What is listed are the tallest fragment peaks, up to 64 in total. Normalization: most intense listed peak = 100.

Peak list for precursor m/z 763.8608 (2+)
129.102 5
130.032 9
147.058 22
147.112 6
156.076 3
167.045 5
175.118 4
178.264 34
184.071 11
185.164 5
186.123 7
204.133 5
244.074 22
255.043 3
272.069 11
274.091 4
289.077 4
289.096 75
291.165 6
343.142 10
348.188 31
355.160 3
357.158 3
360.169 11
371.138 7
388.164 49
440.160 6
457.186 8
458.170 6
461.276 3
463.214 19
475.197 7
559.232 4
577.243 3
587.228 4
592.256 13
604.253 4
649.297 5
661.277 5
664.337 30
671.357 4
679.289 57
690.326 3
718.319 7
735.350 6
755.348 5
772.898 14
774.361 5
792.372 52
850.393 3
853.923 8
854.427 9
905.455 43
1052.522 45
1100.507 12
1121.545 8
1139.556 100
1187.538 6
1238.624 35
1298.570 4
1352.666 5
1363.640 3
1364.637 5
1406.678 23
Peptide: C(+71.04)NVSFLLSEDGSGK
Reliability: fairly high, 90%
PTMs: propionamide on C1; Precursor mass error: -0.8 ppm; Share of listed intensity explained: 71%; Bond coverage: 13 of 13; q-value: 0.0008; Protein match: hexokinase (HK1, A0A8I5P3E1); Observed mass: 1525.707 Da; Stretches of unproven order: none
Peaks accounted for: y11 at 1139.556, b2 at 289.096, y7 at 679.289, y8 at 792.372, b3 at 388.164, y10 at 1052.522, y9 at 905.455, y12 at 1238.624, y4 at 348.188, a1 at 147.058, y5 at 463.214, y6 at 592.256, a3 at 360.169, b2-NH3 at 272.069, y11-H2O at 1121.545, b4-H2O at 457.186, b4 at 475.197, b6-NH3 at 718.319, y2-H2O at 186.123, b3-NH3 at 371.138, y3 at 291.165, b4-NH3 at 458.170, y1 at 147.112, b6 at 735.350, y2 at 204.133, y13 at 1352.666, y1-H2O at 129.102, y8-H2O at 774.361, precursor-NH3 2+ at 755.348, y7-H2O at 661.277, b5-H2O at 604.253, int(SFLL) at 461.276

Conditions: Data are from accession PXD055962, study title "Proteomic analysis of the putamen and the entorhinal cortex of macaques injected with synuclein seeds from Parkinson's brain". The sample: organism: Papio (baboon). Digest: trypsin. Note that the data were acquired on Orbitrap Fusion Lumos with HCD fragmentation.